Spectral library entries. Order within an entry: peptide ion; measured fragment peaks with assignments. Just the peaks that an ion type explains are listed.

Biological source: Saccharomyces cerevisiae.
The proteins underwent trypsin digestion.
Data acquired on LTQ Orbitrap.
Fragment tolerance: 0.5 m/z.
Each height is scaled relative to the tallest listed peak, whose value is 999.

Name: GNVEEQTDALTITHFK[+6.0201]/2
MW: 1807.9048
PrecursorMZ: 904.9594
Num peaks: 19
705.3 205 y12²⁺
740.4 223 b7-H2O
770.1 372 y13²⁺
819.5 503 y14²⁺
847.6 209 y7-H2O
855.4 184 b8-H2O
856.6 129 b8-H2O 13C
865.5 737 y7
866.6 177 y7 13C
873.3 256 b8
926.4 190 b9-H2O
936.6 897 y8
944.3 144 b9
1033.5 132 y9-H2O
1051.6 842 y9
1152.6 999 y10
1280.6 567 y11
1409.9 362 y12
1538.8 190 y13
Confidence: 0.99

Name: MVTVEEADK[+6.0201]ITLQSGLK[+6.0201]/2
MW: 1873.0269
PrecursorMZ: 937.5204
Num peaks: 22
410.5 205 y4
413.2 98 b4-H2O
538.4 166 y5
742.5 117 b7-H2O
772.1 323 y14²⁺
822.5 519 y15²⁺
857.3 189 b8-H2O
875.3 232 b8
928.7 268 p-H2O²⁺
999.7 999 y9
1000.7 195 y9 13C
1114.8 331 y10
1115.8 242 y10 13C
1185.6 478 y11
1186.8 170 y11 13C
1296.8 124 y12-H2O
1314.7 526 y12
1315.7 231 y12 13C
1336.6 132 b12
1443.9 326 y13
1444.8 189 y13 13C
1464.8 109 b13
Confidence: 0.99

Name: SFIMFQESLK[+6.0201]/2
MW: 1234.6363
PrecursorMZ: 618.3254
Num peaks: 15
207.2 183 a2
235.1 232 b2
348.3 169 b3
353.5 103 y3
451.5 78 a4
479.2 178 b4
482.4 157 y4
501.3 384 y8²⁺
592.4 74 y5-H2O
609.2 999 p-H2O²⁺
754.4 102 b6
757.4 643 y6
883.4 93 b7
888.5 897 y7
1001.6 558 y8
Confidence: 0.99

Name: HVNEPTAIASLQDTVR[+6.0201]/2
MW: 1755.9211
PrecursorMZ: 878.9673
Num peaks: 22
333.2 101 b3-H2O
480.2 214 b4
737.4 53 y6
749.3 53 b7
824.4 194 y7
834.4 46 a8
862.4 256 b8
863.6 77 b8 13C
895.6 306 y8
933.5 103 b9
1008.6 107 y9
1079.6 68 y10
1180.7 46 y11
1259.6 34 y12-H2O
1277.6 999 y12
1278.7 96 y12 13C
1406.8 199 y13
1502.7 40 y14-H2O
1503.8 58 y14-NH3
1520.8 878 y14
1521.7 82 y14 13C
1619.9 46 y15
Confidence: 0.99